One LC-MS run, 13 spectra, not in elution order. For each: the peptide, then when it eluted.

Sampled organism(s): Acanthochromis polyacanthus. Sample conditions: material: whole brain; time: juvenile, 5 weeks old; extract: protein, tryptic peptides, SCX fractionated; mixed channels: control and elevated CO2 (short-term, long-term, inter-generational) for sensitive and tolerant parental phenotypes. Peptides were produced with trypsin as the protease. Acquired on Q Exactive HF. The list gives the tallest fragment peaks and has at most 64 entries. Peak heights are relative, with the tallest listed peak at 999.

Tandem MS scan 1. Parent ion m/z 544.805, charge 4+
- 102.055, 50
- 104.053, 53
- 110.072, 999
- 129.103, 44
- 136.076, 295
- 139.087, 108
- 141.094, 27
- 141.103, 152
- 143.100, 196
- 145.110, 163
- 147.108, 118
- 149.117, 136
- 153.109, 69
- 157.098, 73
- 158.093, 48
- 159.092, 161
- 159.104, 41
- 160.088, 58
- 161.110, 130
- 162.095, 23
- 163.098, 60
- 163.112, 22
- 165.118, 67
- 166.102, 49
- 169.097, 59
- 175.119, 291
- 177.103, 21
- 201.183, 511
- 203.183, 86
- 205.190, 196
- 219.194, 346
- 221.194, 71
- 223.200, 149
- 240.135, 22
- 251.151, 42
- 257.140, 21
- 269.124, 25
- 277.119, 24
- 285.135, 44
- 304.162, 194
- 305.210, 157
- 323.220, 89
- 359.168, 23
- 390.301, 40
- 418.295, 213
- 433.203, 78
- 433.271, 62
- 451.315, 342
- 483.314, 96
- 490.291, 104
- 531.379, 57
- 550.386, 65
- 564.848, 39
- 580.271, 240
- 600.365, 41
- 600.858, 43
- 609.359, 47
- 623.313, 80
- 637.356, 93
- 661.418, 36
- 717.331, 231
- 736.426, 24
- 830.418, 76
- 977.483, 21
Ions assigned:
mz,ion
175.119,y1 +R
304.162,y2 +E
433.203,y3 +E
580.271,y4 +F
717.331,y5 +H
359.168,y5^2
830.418,y6 +I
977.483,y7 +F
418.295,b1 +(+304.21)-L
483.314,b3^2 +K(+304.21)D
564.848,b4^2 +Y
600.365,b5^2 +A
158.093,y1-NH3
390.301,a1
102.055,imm E
110.072,imm H
136.076,imm Y
305.210,intact tag
Best candidate: (+304.21)-LK(+304.21)DYAFIHFEER
Conf.: secure, 99%
RT: 26.0 min

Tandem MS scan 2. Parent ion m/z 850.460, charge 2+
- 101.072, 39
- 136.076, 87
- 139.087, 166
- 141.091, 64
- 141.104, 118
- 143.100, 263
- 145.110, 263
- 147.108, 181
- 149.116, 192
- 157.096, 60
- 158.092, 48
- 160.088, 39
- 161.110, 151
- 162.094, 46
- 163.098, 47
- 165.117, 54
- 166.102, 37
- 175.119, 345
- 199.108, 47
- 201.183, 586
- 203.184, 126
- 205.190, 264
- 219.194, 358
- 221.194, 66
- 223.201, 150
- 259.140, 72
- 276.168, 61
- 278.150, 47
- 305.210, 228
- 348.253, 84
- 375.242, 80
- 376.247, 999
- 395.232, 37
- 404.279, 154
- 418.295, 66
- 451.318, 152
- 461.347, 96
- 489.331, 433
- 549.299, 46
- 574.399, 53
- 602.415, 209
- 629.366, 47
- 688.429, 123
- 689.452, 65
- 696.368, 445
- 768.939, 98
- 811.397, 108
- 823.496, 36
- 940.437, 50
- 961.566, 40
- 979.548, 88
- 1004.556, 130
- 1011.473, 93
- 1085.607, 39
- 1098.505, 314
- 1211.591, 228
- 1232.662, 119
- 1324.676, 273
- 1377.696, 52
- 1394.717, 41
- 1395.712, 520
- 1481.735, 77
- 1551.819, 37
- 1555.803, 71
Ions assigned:
mz,ion
175.119,y1 +R
276.168,y2 +T
549.299,y5 +SSV
696.368,y6 +F
811.397,y7 +D
940.437,y8 +E
1011.473,y9 +A
1098.505,y10 +S
1211.591,y11 +L
1324.676,y12 +L
376.247,b1 +(+304.21)-A
489.331,b2 +L
602.415,b3 +L
689.452,b4 +S
1004.556,b7 +AED
158.092,y1-NH3
259.140,y2-NH3
348.253,a1
Best candidate: (+304.21)-ALLSAEDFSSVTR
Conf.: secure, 99%
RT: 29.8 min

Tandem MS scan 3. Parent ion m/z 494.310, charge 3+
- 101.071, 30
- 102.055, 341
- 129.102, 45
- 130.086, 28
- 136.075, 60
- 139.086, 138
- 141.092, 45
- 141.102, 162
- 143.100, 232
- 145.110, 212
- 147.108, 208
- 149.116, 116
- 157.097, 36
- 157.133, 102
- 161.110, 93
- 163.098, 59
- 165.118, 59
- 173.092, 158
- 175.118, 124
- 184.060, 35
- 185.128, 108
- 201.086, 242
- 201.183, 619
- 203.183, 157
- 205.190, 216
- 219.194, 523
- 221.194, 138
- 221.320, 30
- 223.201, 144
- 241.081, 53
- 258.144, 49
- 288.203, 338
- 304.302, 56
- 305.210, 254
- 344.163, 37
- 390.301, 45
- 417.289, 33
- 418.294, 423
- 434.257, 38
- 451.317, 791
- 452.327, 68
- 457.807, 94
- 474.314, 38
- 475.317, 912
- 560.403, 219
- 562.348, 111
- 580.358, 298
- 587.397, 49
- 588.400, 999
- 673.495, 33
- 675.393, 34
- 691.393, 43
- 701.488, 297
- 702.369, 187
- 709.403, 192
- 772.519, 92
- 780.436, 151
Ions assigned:
mz,ion
451.317,y1 +K(+304.21)
580.358,y2 +E
709.403,y3 +E
780.436,y4 +A
418.294,b1 +(+304.21)-L
475.317,b2 +G
588.400,b3 +I
701.488,b4 +L
772.519,b5 +A
562.348,y2-H2O
691.393,y3-H2O
390.301,a1
560.403,a3
157.133,internal-LA-CO
173.092,internal-AE-CO
185.128,internal-LA
201.086,internal-AE
102.055,imm E
305.210,intact tag
Best candidate: (+304.21)-LGILAEEK(+304.21)
Conf.: secure, 99%
RT: 27.2 min

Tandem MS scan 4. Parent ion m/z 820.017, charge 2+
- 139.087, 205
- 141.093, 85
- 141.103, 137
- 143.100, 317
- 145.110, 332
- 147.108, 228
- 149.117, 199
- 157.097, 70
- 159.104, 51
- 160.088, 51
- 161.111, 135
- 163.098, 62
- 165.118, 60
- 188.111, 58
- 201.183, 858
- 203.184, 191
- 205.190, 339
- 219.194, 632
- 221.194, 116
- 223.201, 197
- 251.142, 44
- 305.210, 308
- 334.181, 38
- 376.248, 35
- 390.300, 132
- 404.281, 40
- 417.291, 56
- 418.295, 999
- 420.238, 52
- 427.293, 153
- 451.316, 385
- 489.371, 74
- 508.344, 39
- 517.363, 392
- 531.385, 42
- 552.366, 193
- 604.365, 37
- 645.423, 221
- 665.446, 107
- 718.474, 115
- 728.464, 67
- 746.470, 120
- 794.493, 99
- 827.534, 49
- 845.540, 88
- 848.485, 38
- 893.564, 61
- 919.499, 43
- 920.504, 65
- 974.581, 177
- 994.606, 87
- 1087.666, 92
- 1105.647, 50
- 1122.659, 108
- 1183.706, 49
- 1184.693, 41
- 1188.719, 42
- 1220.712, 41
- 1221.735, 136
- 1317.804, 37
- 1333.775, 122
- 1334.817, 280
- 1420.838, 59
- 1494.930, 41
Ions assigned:
mz,ion
451.316,y1 +K(+304.21)
552.366,y2 +T
665.446,y3 +L
794.493,y4 +E
893.564,y5 +V
994.606,y6 +T
1122.659,y7 +Q
1221.735,y8 +V
418.295,b1 +(+304.21)-L
517.363,b2 +V
645.423,b3 +Q
746.470,b4 +T
845.540,b5 +V
974.581,b6 +E
1087.666,b7 +L
1188.719,b8 +T
1105.647,y7-NH3
728.464,b4-H2O
827.534,b5-H2O
390.300,a1
489.371,a2
718.474,a4
305.210,intact tag
Best candidate: (+304.21)-LVQTVELTK(+304.21)
Conf.: secure, 99%
RT: 26.3 min

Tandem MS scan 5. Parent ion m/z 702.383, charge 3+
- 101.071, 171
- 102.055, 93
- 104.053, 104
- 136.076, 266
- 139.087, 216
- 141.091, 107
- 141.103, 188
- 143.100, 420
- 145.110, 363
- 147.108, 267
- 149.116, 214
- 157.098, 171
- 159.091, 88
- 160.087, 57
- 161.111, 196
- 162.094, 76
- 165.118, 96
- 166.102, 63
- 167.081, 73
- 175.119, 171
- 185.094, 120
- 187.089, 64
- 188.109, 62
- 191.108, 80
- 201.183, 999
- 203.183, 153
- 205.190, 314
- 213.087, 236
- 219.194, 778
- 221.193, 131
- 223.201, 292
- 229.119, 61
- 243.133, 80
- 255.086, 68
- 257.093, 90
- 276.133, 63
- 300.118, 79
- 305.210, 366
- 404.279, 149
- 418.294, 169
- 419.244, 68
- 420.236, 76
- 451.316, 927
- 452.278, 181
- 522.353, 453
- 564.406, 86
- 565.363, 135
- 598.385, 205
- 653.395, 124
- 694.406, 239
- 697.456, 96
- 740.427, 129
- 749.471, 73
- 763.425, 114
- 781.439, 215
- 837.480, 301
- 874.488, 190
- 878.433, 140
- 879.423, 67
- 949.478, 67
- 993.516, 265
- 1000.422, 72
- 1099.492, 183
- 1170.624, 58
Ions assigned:
mz,ion
451.316,y1 +K(+304.21)
522.353,y2 +A
653.395,y3 +M
740.427,y4 +S
837.480,y5 +P
419.244,y5^2
452.278,b1 +(+304.21)-F
565.363,b2 +L
694.406,b3 +E
781.439,b4 +S
993.516,b6 +PD
763.425,b4-H2O
300.118,internal-SPD
101.071,imm Q
102.055,imm E
104.053,imm M
305.210,intact tag
Best candidate: (+304.21)-FLESPDFQPSMAK(+304.21)
Conf.: probable, 90%
RT: 30.8 min

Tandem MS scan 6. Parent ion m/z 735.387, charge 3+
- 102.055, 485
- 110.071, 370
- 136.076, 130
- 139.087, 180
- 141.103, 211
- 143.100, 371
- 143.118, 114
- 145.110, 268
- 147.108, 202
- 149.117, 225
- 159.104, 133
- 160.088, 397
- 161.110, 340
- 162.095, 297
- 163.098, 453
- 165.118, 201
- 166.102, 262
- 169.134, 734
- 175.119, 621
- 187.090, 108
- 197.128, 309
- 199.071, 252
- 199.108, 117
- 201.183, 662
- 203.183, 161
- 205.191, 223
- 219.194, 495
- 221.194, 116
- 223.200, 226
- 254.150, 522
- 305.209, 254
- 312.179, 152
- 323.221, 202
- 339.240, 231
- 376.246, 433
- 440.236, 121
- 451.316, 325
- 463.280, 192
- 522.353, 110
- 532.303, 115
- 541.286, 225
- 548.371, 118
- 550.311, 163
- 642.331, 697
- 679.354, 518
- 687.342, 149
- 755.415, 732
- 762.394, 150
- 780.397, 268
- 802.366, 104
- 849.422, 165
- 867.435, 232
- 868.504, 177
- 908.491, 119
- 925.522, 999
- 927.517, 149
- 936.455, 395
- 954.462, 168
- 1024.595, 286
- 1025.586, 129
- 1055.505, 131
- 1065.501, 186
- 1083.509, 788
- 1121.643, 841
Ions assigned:
mz,ion
175.119,y1 +R
312.179,y2 +H
440.236,y3 +Q
541.286,y4 +T
642.331,y5 +T
755.415,y6 +L
868.504,y7 +I
925.522,y8 +G
1024.595,y9 +V
1121.643,y10 +P
376.246,b1 +(+304.21)-A
463.280,b2 +S
550.311,b3 +S
679.354,b4 +E
780.397,b5 +T
867.435,b6 +S
954.462,b7 +S
1083.509,b8 +E
908.491,y8-NH3
532.303,b3-H2O
762.394,b5-H2O
849.422,b6-H2O
936.455,b7-H2O
1065.501,b8-H2O
169.134,internal-PV-CO
197.128,internal-PV
254.150,internal-PVG
102.055,imm E
110.071,imm H
Best candidate: (+304.21)-ASSETSSEPVGILTTQHR
Conf.: secure, 99%
RT: 18.8 min

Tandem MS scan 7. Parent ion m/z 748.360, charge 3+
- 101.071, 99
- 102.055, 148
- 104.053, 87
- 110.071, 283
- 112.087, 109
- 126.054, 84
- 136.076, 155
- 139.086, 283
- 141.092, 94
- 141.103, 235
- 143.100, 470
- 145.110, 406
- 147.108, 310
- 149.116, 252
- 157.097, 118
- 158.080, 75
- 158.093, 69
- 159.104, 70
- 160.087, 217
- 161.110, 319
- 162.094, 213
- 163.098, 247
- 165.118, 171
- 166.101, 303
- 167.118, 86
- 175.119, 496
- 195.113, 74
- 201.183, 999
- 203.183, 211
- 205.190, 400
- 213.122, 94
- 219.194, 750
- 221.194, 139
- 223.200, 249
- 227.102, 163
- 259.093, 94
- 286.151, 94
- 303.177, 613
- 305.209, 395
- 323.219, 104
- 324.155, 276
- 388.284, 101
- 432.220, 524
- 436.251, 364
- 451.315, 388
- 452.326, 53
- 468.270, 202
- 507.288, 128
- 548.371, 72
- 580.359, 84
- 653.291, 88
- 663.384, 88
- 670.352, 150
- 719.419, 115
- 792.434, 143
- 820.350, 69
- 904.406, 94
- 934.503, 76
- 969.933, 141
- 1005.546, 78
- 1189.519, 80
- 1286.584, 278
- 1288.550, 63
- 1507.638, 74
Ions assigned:
mz,ion
175.119,y1 +R
303.177,y2 +Q
432.220,y3 +E
820.350,y7
1189.519,y12
1286.584,y13 +P
904.406,y17^2
436.251,b1 +(+304.21)-M
507.288,b2 +A
670.352,b3 +Y
158.093,y1-NH3
286.151,y2-NH3
101.071,imm Q
102.055,imm E
104.053,imm M
112.087,imm R-NH3
136.076,imm Y
305.209,intact tag
Best candidate: (+304.21)-MAYMRPPGGSAAAMDEQR
Conf.: secure, 99%
RT: 20.9 min

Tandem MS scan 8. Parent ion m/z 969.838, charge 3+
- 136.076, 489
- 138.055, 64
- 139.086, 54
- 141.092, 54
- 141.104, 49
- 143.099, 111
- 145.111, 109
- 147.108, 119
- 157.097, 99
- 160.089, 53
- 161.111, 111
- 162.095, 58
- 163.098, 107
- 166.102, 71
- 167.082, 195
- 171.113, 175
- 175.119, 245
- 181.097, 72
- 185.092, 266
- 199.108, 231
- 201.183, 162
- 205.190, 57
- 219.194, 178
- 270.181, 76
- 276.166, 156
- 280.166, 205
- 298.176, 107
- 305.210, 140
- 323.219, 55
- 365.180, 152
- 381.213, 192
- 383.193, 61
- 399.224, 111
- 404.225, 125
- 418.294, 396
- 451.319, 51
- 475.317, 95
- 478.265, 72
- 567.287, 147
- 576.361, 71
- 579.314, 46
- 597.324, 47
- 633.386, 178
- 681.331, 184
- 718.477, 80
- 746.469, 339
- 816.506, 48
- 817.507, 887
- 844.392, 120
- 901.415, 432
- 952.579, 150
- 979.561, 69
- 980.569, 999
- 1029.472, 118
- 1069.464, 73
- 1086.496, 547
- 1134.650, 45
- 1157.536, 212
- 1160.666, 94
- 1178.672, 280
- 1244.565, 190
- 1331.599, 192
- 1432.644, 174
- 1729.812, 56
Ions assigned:
mz,ion
175.119,y1 +R
276.166,y2 +T
404.225,y3 +Q
567.287,y4 +Y
681.331,y5 +N
844.392,y6 +Y
901.415,y7 +G
1029.472,y8 +Q
1086.496,y9 +G
1157.536,y10 +A
1244.565,y11 +S
1331.599,y12 +S
1432.644,y13 +T
1729.812,y16 +PSI
418.294,b1 +(+304.21)-I
475.317,b2 +G
576.361,b3 +T
633.386,b4 +G
746.469,b5 +L
817.507,b6 +A
980.569,b7 +Y
1178.672,b9 +PT
1069.464,y9-NH3
1160.666,b9-H2O
718.477,a5
952.579,a7
157.097,internal-PS-CO
167.082,internal-PS-H2O
171.113,internal-GL
181.097,internal-PT-H2O
185.092,internal-PS
199.108,internal-PT
280.166,internal-PSI-H2O
298.176,internal-PSI
383.193,internal-PTPS
399.224,internal-TPSI
597.324,internal-PTPSIT
136.076,imm Y
305.210,intact tag
Best candidate: (+304.21)-IGTGLAYPTPSITSSAGQGYNYQTR
Conf.: probable, 90%
RT: 30.1 min

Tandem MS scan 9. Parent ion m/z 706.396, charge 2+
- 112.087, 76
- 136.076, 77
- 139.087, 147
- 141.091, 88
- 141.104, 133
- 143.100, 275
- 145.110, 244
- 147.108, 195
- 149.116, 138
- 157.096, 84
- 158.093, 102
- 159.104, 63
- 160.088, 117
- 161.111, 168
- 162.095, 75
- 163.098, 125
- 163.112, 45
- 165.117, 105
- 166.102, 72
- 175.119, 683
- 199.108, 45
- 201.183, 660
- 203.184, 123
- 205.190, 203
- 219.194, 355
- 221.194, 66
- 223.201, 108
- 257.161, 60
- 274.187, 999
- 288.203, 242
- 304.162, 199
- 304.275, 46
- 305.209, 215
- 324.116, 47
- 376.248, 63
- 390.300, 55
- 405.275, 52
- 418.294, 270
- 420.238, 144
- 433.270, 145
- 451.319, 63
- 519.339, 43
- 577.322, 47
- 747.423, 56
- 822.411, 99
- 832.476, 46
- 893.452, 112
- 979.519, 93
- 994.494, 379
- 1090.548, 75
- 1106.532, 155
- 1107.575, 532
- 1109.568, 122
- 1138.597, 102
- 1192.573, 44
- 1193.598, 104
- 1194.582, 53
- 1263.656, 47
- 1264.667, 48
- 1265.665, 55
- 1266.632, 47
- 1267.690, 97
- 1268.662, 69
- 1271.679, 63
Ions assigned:
mz,ion
175.119,y1 +R
274.187,y2 +V
979.519,y9
433.270,b1 +(+304.21)-Q
577.322,b3 +GS
747.423,b5 +VA
1138.597,b8 +LYD
158.093,y1-NH3
257.161,y2-NH3
405.275,a1
112.087,imm R-NH3
136.076,imm Y
305.209,intact tag
Best candidate: (+304.21)-QGSVALYDVR
Conf.: probable, 85%
Other contenders: (+304.21)-ITAGGQYELR (outside chance, 5%)
More than one sequence is compatible with the scan.
RT: 19.9 min

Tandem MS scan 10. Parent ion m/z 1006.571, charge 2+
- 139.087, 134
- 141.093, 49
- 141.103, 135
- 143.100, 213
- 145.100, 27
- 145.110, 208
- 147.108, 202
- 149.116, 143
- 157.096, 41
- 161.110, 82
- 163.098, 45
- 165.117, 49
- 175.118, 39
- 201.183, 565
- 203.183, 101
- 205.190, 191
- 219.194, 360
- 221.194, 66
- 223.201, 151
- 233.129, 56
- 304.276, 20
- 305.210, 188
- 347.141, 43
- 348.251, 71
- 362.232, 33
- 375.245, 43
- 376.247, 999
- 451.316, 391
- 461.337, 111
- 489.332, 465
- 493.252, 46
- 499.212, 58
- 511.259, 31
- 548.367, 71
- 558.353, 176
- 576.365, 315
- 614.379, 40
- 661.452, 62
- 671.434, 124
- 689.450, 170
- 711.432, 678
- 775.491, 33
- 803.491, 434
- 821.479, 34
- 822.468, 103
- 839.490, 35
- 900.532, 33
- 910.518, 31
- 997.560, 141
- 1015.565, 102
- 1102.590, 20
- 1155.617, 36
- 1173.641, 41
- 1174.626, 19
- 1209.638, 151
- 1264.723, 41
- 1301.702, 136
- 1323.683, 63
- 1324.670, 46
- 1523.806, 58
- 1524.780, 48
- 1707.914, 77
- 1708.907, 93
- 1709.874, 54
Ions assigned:
mz,ion
451.316,y1 +K(+304.21)
614.379,y2 +Y
711.432,y3 +P
839.490,y4 +Q
910.518,y5 +A
997.560,y6 +S
1209.638,y8 +PD
1323.683,y9 +N
1523.806,y11 +SI
376.247,b1 +(+304.21)-A
489.332,b2 +I
576.365,b3 +S
689.450,b4 +I
803.491,b5 +N
900.532,b6 +P
1015.565,b7 +D
1102.590,b8 +S
1173.641,b9 +A
1301.702,b10 +Q
821.479,y4-H2O
822.468,y4-NH3
558.353,b3-H2O
671.434,b4-H2O
1155.617,b9-H2O
348.251,a1
461.337,a2
548.367,a3
661.452,a4
775.491,a5
499.212,internal-PDSAQ
305.210,intact tag
Best candidate: (+304.21)-AISINPDSAQPYK(+304.21)
Conf.: secure, 99%
RT: 23.1 min

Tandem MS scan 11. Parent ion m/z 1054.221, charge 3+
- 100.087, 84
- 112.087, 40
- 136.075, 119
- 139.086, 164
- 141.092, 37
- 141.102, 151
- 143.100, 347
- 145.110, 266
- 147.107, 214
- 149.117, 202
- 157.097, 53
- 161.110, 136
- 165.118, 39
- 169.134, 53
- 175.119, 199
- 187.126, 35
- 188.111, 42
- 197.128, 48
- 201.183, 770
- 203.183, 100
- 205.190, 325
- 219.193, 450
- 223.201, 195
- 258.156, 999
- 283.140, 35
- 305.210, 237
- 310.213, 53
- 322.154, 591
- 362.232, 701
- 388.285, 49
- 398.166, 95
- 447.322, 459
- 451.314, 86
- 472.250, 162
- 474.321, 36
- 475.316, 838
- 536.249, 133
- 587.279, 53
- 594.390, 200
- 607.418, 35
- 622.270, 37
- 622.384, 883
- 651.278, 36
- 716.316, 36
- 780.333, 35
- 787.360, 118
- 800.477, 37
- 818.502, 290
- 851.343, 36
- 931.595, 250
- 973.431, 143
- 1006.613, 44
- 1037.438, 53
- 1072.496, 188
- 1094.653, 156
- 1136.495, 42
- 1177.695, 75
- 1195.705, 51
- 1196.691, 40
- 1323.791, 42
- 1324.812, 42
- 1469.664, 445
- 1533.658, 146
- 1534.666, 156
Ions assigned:
mz,ion
175.119,y1 +R
322.154,y2 +M(+15.99)
536.249,y4 +VD
651.278,y5 +D
780.333,y6 +E
851.343,y7 +A
1037.438,y8 +W
1136.495,y9 +V
1533.658,y13
362.232,b1 +(+304.21)-G
475.316,b2 +I
622.384,b3 +F
818.502,b5 +PV
931.595,b6 +L
1094.653,b7 +Y
1195.705,b8 +T
258.156,y2-CH4SO
472.250,y4-CH4SO
587.279,y5-CH4SO
716.316,y6-CH4SO
787.360,y7-CH4SO
973.431,y8-CH4SO
1469.664,y13-CH4SO
1177.695,b8-H2O
447.322,a2
594.390,a3
169.134,internal-PV-CO
197.128,internal-PV
283.140,internal-PAN
310.213,internal-PVL
398.166,internal-PAND
112.087,imm R-NH3
136.075,imm Y
305.210,intact tag
1534.666,y13+i
Best candidate: (+304.21)-GIFPVLYTK(+304.21)PANDVWAEDVDM(+15.99)R
Conf.: secure, 99%
RT: 34.6 min

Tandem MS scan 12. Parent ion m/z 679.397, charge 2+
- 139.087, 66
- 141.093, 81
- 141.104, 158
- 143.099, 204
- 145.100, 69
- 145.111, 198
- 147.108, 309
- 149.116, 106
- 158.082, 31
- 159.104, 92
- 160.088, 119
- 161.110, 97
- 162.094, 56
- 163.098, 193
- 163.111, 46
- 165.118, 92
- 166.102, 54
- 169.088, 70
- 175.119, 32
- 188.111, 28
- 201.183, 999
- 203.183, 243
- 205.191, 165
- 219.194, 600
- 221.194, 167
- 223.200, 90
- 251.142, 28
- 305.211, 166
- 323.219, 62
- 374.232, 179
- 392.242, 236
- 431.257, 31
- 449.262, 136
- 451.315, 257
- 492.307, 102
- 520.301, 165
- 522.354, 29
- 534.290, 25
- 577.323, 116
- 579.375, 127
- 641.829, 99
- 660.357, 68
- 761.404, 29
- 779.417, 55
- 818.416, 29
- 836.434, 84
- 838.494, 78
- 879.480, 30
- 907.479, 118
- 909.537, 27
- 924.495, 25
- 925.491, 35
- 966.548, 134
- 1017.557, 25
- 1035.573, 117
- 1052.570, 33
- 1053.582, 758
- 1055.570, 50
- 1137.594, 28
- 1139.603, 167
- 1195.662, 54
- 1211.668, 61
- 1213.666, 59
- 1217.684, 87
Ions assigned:
mz,ion
451.315,y1 +K(+304.21)
522.354,y2 +A
579.375,y3 +G
838.494,y6 +GTT
909.537,y7 +A
966.548,y8 +G
392.242,b1 +(+304.21)-S
449.262,b2 +G
520.301,b3 +A
577.323,b4 +G
779.417,b6 +TT
836.434,b7 +G
907.479,b8 +A
431.257,b2-H2O
660.357,b5-H2O
761.404,b6-H2O
818.416,b7-H2O
492.307,a3
879.480,a8
305.211,intact tag
Best candidate: (+304.21)-SGAGTTGAK(+304.21)
Conf.: secure, 99%
RT: 6.9 min

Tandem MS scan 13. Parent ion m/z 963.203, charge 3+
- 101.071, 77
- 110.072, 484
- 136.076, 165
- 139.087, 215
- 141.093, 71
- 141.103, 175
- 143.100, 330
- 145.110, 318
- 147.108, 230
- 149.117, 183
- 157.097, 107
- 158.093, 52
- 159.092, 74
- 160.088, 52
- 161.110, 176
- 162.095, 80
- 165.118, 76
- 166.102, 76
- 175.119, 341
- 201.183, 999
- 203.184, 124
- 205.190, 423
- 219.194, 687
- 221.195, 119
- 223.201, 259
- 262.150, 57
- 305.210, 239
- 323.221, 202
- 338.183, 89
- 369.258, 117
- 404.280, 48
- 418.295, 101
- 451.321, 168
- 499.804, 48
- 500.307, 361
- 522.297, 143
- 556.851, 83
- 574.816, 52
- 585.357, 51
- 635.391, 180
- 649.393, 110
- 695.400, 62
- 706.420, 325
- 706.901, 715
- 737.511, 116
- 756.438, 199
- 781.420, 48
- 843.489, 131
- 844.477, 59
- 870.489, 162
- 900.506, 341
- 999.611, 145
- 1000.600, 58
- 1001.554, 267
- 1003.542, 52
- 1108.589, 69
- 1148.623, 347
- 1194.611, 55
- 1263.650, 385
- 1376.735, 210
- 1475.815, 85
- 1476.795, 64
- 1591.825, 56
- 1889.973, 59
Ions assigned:
mz,ion
175.119,y1 +R
338.183,y2 +Y
522.297,y4 +AL
635.391,y5 +L
706.420,y6 +A
843.489,y7 +H
900.506,y8 +G
1001.554,y9 +T
1148.623,y10 +F
574.816,y10^2
1263.650,y11 +D
1376.735,y12 +I
1475.815,y13 +V
737.511,b1 +(+304.21)-K(+304.21)
369.258,b1^2
999.611,b3 +FD
500.307,b3^2
556.851,b4^2 +L
585.357,b5^2 +G
649.393,b6^2 +Q
706.901,b7^2 +D
756.438,b8^2 +V
870.489,b10^2 +ID
158.093,y1-NH3
101.071,imm Q
110.072,imm H
136.076,imm Y
305.210,intact tag
Best candidate: (+304.21)-K(+304.21)FDLGQDVIDFTGHALALYR
Conf.: secure, 99%
RT: 39.3 min